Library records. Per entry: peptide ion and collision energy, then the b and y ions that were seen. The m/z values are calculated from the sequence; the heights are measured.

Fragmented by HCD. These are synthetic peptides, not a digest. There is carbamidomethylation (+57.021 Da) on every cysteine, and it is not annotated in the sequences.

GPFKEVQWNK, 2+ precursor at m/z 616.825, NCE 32
1) 147.113:470 <y1>
2) 155.081:1000 <b2>
3) 261.156:859 <y2>
4) 302.150:409 <b3>
5) 393.711:26 <b7(2+)>
6) 447.235:574 <y3>
7) 466.253:187 <y7(2+)>
8) 486.751:24 <b8(2+)>
9) 539.788:116 <y8(2+)>
10) 543.772:47 <b9(2+)>
11) 559.287:372 <b5>
12) 575.294:284 <y4>
13) 588.314:288 <y9(2+)>
14) 658.356:368 <b6>
15) 674.362:454 <y5>
16) 786.414:650 <b7>
17) 803.405:957 <y6>
18) 931.500:750 <y7>
19) 972.494:274 <b8>
20) 1078.568:454 <y8>
21) 1086.537:165 <b9>

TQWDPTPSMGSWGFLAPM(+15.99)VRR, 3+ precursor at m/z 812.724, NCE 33
1) 175.119:111 <y1>
2) 230.114:942 <b2>
3) 416.193:60 <b3>
4) 531.220:72 <b4>
5) 696.864:36 <y12(2+)>
6) 762.384:15 <y13(2+)>
7) 805.900:36 <y14(2+)>
8) 854.427:314 <y15(2+)>
9) 904.950:47 <y16(2+)>
10) 953.477:1000 <y17(2+)>
11) 1010.990:129 <y18(2+)>
12) 1104.030:140 <y19(2+)>

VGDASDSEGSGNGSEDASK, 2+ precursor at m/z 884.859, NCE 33
1) 147.113:81 <y1>
2) 157.097:75 <b2>
3) 234.145:225 <y2>
4) 272.124:674 <b3>
5) 305.182:199 <y3>
6) 343.161:199 <b4>
7) 420.209:236 <y4>
8) 430.193:87 <b5>
9) 545.220:139 <b6>
10) 549.251:138 <y5>
11) 569.236:6 <y12(2+)>
12) 612.752:7 <y13(2+)>
13) 632.252:63 <b7>
14) 636.284:113 <y6>
15) 693.305:309 <y7>
16) 713.782:8 <y15(2+)>
17) 749.300:10 <y16(2+)>
18) 761.295:65 <b8>
19) 807.348:142 <y8>
20) 818.316:36 <b9>
21) 835.325:32 <y18(2+)>
22) 864.369:479 <y9>
23) 905.348:27 <b10>
24) 951.401:285 <y10>
25) 962.370:8 <b11>
26) 1008.423:1000 <y11>
27) 1076.413:18 <b12>
28) 1137.465:296 <y12>
29) 1224.497:437 <y13>
30) 1339.524:240 <y14>
31) 1426.556:230 <y15>
32) 1497.594:37 <y16>

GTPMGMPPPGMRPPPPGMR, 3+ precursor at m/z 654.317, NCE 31
1) 159.076:16 <b2>
2) 175.119:56 <y1>
3) 256.129:12 <b3>
4) 444.191:13 <b5>
5) 596.808:29 <y11(2+)>
6) 645.334:122 <y12(2+)>
7) 654.339:270 <y6>
8) 693.860:1000 <y13(2+)>
9) 751.392:59 <y7>
10) 759.381:83 <y14(2+)>
11) 787.891:469 <y15(2+)>
12) 853.411:154 <y16(2+)>
13) 901.938:45 <y17(2+)>

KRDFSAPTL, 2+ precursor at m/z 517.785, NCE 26
1) 132.102:60 <y1>
2) 233.150:46 <y2>
3) 285.203:16 <b2>
4) 330.202:606 <y3>
5) 353.188:56 <b6(2+)>
6) 400.230:46 <b3>
7) 401.239:40 <y4>
8) 401.714:295 <b7(2+)>
9) 452.238:682 <b8(2+)>
10) 547.299:31 <b4>
11) 634.331:56 <b5>
12) 635.340:49 <y6>
13) 705.368:1000 <b6>
14) 903.468:104 <b8>
15) 906.468:23 <y8>

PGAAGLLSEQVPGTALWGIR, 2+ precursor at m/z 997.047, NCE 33
1) 155.081:56 <b2>
2) 175.119:70 <y1>
3) 226.119:175 <b3>
4) 288.203:14 <y2>
5) 297.156:135 <b4>
6) 345.224:51 <y3>
7) 354.177:156 <b5>
8) 467.261:287 <b6>
9) 531.304:56 <y4>
10) 580.345:143 <b7>
11) 644.388:32 <y5>
12) 667.377:40 <b8>
13) 715.425:34 <y6>
14) 796.420:61 <b9>
15) 816.473:13 <y7>
16) 873.494:37 <y8>
17) 924.479:135 <b10>
18) 970.547:1000 <y9>
19) 1023.547:122 <b11>
20) 1069.615:177 <y10>
21) 1197.674:169 <y11>
22) 1326.716:114 <y12>
23) 1413.749:335 <y13>
24) 1526.833:158 <y14>
25) 1639.917:20 <y15>
26) 1696.938:40 <y16>
27) 1767.975:8 <y17>

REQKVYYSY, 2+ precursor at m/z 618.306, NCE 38
1) 182.081:817 <y1>
2) 269.113:901 <y2>
3) 271.656:33 <b4(2+)>
4) 286.151:186 <b2>
5) 321.190:220 <b5(2+)>
6) 402.722:213 <b6(2+)>
7) 414.210:362 <b3>
8) 432.177:51 <y3>
9) 484.253:44 <b7(2+)>
10) 527.769:56 <b8(2+)>
11) 542.305:1000 <b4>
12) 641.373:742 <b5>
13) 804.436:675 <b6>
14) 950.462:40 <y7>
15) 967.500:169 <b7>
16) 1054.532:37 <b8>

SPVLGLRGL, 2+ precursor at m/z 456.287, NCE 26
1) 132.102:23 <y1>
2) 185.092:309 <b2>
3) 189.123:8 <y2>
4) 284.160:449 <b3>
5) 314.711:10 <y6(2+)>
6) 345.224:36 <y3>
7) 362.229:19 <b7(2+)>
8) 364.245:29 <y7(2+)>
9) 390.740:10 <b8(2+)>
10) 397.245:146 <b4>
11) 412.771:380 <y8(2+)>
12) 454.266:24 <b5>
13) 458.309:73 <y4>
14) 515.330:1000 <y5>
15) 567.350:6 <b6>
16) 628.414:930 <y6>
17) 723.451:11 <b7>
18) 727.482:458 <y7>
19) 780.473:9 <b8>
20) 824.535:23 <y8>

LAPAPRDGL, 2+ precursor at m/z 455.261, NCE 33
1) 132.102:9 <y1>
2) 185.128:91 <b2>
3) 189.123:4 <y2>
4) 279.156:65 <y5(2+)>
5) 282.181:7 <b3>
6) 314.674:8 <y6(2+)>
7) 363.201:483 <y7(2+)>
8) 460.251:16 <y4>
9) 557.304:1000 <y5>
10) 628.341:335 <y6>
11) 725.394:534 <y7>
12) 796.431:28 <y8>